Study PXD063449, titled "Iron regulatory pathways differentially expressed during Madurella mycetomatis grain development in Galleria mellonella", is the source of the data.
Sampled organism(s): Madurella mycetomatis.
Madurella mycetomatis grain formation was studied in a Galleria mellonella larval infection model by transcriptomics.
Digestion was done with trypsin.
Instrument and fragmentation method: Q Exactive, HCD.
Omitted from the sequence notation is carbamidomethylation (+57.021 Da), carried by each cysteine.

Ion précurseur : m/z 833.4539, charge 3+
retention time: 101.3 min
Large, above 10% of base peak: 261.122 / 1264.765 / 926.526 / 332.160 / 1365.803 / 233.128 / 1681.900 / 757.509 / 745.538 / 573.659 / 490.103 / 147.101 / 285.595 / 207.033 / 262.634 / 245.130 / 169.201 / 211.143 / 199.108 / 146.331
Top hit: [+42.0106]-AFLPYAIDAETPLKPEELAVLR
Conf.: 0.60
Other candidates: something else 0.40
Measured neutral mass: 2497.340 Da
Identified fragments: 261.122: b2+ | 1264.765: y11+ | 926.526: y8+ | 332.160: PYA internal | 1365.803: y12+ | 233.128: a2+ | 211.143: LP internal | 199.108: TP internal